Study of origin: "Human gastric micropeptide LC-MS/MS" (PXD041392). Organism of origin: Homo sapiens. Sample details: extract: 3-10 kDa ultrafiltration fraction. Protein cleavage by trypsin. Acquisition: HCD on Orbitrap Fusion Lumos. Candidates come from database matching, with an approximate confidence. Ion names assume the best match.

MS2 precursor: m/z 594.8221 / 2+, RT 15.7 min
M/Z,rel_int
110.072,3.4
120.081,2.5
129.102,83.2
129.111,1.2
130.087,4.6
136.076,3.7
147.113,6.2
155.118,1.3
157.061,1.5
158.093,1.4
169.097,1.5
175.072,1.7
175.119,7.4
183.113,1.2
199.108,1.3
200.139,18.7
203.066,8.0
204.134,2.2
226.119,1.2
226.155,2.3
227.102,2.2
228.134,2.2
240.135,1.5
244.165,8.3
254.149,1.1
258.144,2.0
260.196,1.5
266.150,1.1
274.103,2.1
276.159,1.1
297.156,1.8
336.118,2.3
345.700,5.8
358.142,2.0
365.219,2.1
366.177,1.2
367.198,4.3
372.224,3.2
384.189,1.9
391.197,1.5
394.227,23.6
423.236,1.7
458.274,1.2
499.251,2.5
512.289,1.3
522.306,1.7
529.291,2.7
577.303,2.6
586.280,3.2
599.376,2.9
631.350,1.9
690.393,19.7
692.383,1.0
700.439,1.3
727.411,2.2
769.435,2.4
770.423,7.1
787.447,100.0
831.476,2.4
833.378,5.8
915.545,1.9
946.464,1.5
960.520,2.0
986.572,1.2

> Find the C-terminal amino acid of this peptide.
Arginine [R].

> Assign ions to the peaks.
175.119 is y1 +R, 423.236 is y3 +FT, 522.306 is y4 +V, 690.393 is y6 +PA, 345.700 is y6++, 787.447 is y7 +P, 394.227 is y7++, 915.545 is y8 +K, 458.274 is y8++, 986.572 is y9 +A, 203.066 is b2 +SD, 274.103 is b3 +A, 499.251 is b5 +KP, 158.093 is y1-NH3, 769.435 is y7-H2O, 770.423 is y7-NH3, 384.189 is b4-H2O, 175.072 is a2, 169.097 is int. PA, 200.139 is int. AK, 226.155 is int. KP, 266.150 is int. PPA, 365.219 is int. PPAV, 512.289 is int. PPAVF, 120.081 is F immonium

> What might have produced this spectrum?
SDAKPPAVFTR
Confidence: 0.99
Alternative assignments: none close

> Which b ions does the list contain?
b2, b3 and b5.

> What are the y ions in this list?
y1, y3, y4, y6, y7, y8 and y9.

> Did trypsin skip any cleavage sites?
No site was missed.

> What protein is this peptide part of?
Chymase (CMA1, P23946), residues 222 to 232.